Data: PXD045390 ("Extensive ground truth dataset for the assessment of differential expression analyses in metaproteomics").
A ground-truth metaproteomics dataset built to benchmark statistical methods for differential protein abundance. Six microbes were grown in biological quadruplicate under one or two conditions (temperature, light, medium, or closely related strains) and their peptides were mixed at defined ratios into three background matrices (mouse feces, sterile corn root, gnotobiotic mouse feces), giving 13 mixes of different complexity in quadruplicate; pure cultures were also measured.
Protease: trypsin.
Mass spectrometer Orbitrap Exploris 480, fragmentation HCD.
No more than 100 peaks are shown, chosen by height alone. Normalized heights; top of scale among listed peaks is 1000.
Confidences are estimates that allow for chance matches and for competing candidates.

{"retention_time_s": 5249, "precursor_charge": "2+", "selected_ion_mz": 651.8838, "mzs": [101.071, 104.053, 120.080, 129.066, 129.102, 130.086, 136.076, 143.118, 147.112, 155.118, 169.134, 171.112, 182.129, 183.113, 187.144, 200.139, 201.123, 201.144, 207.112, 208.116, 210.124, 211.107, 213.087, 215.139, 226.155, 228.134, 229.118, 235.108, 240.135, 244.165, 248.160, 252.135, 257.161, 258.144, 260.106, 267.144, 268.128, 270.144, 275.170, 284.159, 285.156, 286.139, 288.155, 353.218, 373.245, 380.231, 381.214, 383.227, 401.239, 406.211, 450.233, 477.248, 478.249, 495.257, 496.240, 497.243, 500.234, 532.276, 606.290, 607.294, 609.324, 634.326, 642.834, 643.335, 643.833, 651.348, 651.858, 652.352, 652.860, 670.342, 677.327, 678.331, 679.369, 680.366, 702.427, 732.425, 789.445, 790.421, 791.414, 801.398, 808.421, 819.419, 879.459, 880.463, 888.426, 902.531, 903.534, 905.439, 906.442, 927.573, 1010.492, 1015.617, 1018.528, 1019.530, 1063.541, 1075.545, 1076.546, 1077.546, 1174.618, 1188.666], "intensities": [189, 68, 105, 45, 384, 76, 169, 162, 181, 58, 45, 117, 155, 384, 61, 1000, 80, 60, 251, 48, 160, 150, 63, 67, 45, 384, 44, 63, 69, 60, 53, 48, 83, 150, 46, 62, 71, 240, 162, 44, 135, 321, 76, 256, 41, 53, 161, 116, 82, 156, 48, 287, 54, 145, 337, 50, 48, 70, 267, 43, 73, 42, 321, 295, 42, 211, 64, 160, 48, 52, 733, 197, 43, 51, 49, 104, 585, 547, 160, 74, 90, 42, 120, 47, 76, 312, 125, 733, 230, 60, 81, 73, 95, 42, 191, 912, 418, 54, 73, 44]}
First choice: VSTLIGGSLTNLK
P(correct): 0.90
Also possible: none
Mods: none
Chemical formula: C57H103N15O19
Monoisotopic mass: 1301.7555 Da
Precursor error: -1.9 ppm
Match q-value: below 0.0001
Neutral mass: 1301.753 Da
Stretches of unproven order: V1-T3, G7-L12
Matched peaks:
ion	m/z
y1-H2O	129.102
y1-NH3	130.086
y1	147.112
b3-H2O	270.144
b3	288.155
a4	373.245
b4-H2O	383.227
b4	401.239
y7	732.425
y8	789.445
y9	902.531
y9 isotope	903.534
y10	1015.617
Probable co-eluting peptide: QVGLDIAEAMQK, charge 2, m/z 651.84; its peaks: b2 228.134, y2 275.170, b3 285.156, y3 406.211, y4 477.248, y5 606.290, y6 677.327, y8 905.439, y9 1018.528, y10 1075.545, y11 1174.618